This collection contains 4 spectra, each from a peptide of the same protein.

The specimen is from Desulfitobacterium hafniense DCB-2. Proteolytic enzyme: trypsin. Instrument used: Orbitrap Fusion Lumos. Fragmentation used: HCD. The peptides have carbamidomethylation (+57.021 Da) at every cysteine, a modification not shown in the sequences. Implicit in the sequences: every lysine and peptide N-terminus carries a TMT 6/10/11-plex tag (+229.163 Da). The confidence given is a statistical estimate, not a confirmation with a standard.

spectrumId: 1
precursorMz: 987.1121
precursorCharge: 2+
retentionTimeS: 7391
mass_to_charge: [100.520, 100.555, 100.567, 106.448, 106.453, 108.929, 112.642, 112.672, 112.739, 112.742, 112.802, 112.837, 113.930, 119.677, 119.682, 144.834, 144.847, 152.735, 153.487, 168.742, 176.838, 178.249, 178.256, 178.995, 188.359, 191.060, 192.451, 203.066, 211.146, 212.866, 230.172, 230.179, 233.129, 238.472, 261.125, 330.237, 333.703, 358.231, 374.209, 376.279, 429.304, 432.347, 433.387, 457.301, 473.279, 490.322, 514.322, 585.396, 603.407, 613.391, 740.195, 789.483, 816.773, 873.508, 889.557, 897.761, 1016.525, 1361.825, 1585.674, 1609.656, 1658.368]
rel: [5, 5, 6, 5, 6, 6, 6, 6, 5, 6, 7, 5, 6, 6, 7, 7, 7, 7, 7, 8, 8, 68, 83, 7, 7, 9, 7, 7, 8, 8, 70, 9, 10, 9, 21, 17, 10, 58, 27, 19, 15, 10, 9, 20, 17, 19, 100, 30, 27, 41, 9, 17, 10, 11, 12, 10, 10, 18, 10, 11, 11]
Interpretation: QVGVPYIVVWLNK (confidence 0.99)
Ions assigned:
230.17 → tag ion
330.24 → a_1+
358.23 → b_1+
374.21 → int PYI
376.28 → y_1+
429.30 → a_2+
457.30 → b_2+
473.28 → int VPYI
490.32 → y_2+
514.32 → b_3+
585.40 → y_3-H2O+
603.41 → y_3+
613.39 → b_4+
789.48 → y_4+
873.51 → b_6+

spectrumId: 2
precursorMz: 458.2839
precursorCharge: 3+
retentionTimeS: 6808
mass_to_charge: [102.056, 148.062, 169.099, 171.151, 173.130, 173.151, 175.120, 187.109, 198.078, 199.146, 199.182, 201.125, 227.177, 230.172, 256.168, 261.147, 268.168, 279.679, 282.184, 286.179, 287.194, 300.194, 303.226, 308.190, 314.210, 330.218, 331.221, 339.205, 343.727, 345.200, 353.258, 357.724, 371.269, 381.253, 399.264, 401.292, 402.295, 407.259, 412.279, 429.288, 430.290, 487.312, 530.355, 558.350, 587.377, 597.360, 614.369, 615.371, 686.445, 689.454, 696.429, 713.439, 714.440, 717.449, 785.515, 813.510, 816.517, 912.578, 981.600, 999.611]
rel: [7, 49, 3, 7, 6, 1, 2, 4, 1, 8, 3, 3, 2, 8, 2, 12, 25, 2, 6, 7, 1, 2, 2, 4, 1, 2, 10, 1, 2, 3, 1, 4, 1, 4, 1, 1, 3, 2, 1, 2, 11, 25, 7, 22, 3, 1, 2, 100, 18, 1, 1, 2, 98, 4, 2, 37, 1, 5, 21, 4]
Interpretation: TVGAGVVVSIIE (confidence 0.99)
Ions assigned:
102.06 → immonium E
148.06 → y_1+
169.10 → int VS-H2O
171.15 → int VV-CO
173.13 → int SI-CO
187.11 → int VS
199.15 → int VV
199.18 → int II-CO
201.13 → int SI
227.18 → int II
230.17 → tag ion
256.17 → int GVV
261.15 → y_2+
268.17 → int VVS-H2O
282.18 → int VSI-H2O
286.18 → int VVS
300.19 → int VSI
303.23 → a_1+
314.21 → int SII
331.22 → b_1+
399.26 → int VVSI
402.30 → a_2+
412.28 → b_2-H2O+
430.29 → b_2+
487.31 → b_3+
530.36 → a_4+
558.35 → b_4+
587.38 → a_5+
597.36 → b_5-H2O+
615.37 → b_5+
686.45 → a_6+
696.43 → b_6-H2O+
714.44 → b_6+
785.52 → a_7+
813.51 → b_7+
912.58 → b_8+
981.60 → b_9-H2O+
999.61 → b_9+

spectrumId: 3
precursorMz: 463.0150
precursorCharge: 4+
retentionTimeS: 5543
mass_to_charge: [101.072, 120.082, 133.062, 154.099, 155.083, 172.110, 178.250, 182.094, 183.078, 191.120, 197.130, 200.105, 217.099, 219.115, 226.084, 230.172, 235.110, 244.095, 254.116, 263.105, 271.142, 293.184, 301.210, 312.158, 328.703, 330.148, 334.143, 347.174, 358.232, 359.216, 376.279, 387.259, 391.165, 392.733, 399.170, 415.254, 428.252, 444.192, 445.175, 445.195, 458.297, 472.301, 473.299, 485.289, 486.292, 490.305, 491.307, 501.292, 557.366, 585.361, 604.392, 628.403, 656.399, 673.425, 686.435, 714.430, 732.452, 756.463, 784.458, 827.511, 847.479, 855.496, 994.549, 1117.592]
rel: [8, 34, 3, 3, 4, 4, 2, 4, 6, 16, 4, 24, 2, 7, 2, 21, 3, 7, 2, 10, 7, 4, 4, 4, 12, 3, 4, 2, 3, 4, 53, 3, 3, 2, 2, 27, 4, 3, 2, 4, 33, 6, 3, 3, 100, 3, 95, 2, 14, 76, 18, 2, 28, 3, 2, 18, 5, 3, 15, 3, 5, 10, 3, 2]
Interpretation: AGGAVAQAFDQIDK (confidence 0.99)
Ions assigned:
101.07 → immonium Q
120.08 → immonium F
172.11 → int AQ-CO
191.12 → int AF-CO
200.11 → int AQ
219.12 → int AF
230.17 → tag ion
235.11 → int FD-CO
244.10 → int DQ
263.11 → int FD
271.14 → int AQA
301.21 → b_1+
334.14 → int AFD
347.17 → int QAF
358.23 → b_2+
376.28 → y_1+
387.26 → a_3+
391.17 → int FDQ
415.25 → b_3+
458.30 → a_4+
473.30 → y_2-H2O+
486.29 → b_4+
491.31 → y_2+
557.37 → a_5+
585.36 → b_5+
604.39 → y_3+
628.40 → a_6+
656.40 → b_6+
732.45 → y_4+
756.46 → a_7+
784.46 → b_7+
847.48 → y_5+
855.50 → b_8+
994.55 → y_6+
1117.59 → b_10+

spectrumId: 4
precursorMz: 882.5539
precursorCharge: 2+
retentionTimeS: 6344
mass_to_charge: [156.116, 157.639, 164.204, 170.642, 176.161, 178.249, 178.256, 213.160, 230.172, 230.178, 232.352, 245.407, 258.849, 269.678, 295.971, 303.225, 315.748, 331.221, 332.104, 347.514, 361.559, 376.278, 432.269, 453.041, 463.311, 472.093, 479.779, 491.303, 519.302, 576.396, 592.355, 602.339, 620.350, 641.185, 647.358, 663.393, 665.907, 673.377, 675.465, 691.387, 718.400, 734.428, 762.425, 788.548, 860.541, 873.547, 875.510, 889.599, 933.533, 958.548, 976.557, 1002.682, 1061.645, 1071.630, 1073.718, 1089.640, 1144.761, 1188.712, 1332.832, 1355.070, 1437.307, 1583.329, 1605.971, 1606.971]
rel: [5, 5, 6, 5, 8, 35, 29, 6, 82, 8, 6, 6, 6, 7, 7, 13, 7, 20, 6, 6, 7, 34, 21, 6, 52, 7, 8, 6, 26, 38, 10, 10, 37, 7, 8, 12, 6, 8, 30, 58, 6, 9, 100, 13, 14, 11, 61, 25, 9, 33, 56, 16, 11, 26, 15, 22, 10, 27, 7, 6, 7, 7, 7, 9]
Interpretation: TTSTAAITLVLSK (confidence 0.99)
Ions assigned:
213.16 → int LV
230.17 → tag ion
303.23 → a_1+
331.22 → b_1+
376.28 → y_1+
432.27 → b_2+
463.31 → y_2+
491.30 → a_3+
519.30 → b_3+
576.40 → y_3+
592.36 → a_4+
602.34 → b_4-H2O+
620.35 → b_4+
663.39 → a_5+
673.38 → b_5-H2O+
675.47 → y_4+
691.39 → b_5+
734.43 → a_6+
762.43 → b_6+
788.55 → y_5+
873.55 → precursor-H2O++
875.51 → b_7+
889.60 → y_6+
958.55 → b_8-H2O+
976.56 → b_8+
1002.68 → y_7+
1061.65 → a_9+
1071.63 → b_9-H2O+
1073.72 → y_8+
1089.64 → b_9+
1144.76 → y_9+
1188.71 → b_10+
1332.83 → y_11+

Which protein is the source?
Elongation factor Tu (tuf, B8G1W4).

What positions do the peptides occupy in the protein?
TTSTAAITLVLSK (26-38), AGGAVAQAFDQIDK (39-52), QVGVPYIVVWLNK (125-137), TVGAGVVVSIIE (389-400).

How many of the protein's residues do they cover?
13% of the protein: 52 of 400 residues.